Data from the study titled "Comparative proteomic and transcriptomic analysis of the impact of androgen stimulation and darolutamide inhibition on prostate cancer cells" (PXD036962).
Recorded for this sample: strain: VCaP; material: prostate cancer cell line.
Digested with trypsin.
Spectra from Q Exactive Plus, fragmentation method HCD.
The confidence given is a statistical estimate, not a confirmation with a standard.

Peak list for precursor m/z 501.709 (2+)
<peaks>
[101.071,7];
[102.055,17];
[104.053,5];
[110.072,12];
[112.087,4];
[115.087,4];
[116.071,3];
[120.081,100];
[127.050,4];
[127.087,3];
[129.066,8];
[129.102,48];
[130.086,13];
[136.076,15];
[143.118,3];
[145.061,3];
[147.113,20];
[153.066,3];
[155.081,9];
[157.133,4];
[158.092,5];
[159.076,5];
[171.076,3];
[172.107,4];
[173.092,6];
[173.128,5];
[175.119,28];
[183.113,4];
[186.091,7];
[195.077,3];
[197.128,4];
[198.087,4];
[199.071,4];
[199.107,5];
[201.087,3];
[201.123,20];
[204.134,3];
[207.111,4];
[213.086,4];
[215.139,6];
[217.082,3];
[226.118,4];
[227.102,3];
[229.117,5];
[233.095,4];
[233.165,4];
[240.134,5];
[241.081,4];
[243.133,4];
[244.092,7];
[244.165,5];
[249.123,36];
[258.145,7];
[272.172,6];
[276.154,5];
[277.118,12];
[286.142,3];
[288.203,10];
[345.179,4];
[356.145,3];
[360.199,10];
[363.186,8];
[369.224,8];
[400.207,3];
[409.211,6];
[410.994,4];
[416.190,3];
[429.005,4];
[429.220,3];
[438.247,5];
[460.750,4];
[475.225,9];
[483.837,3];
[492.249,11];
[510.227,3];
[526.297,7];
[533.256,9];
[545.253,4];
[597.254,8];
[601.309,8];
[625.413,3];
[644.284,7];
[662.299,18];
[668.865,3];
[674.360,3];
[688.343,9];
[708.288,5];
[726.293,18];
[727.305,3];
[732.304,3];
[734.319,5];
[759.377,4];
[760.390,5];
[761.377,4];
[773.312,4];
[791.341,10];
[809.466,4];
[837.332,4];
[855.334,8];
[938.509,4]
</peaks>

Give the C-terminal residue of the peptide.
It is lysine (K).

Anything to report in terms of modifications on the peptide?
Yes, the peptide carries oxidation on M5.

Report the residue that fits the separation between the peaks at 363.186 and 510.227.
Observed 147.041, residue mass 147.035, matched to methionine (M) with oxidation.

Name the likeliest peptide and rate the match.
FEESM[Oxidation]SEK - very strong

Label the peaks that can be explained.
147.113 [y1] | 276.154 [y2] | 363.186 [y3] | 510.227 [y4] | 597.254 [y5] | 726.293 [y6] | 855.334 [y7] | 277.118 [b2] | 129.102 [y1-H2O] | 130.086 [y1-NH3] | 258.145 [y2-H2O] | 345.179 [y3-H2O] | 533.256 [y5-CH4SO] | 662.299 [y6-CH4SO] | 708.288 [y6-H2O] | 791.341 [y7-CH4SO] | 837.332 [y7-H2O] | 249.123 [a2] | 102.055 [imm E] | 104.053 [imm M] | 120.081 [imm F]

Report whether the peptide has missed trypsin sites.
No.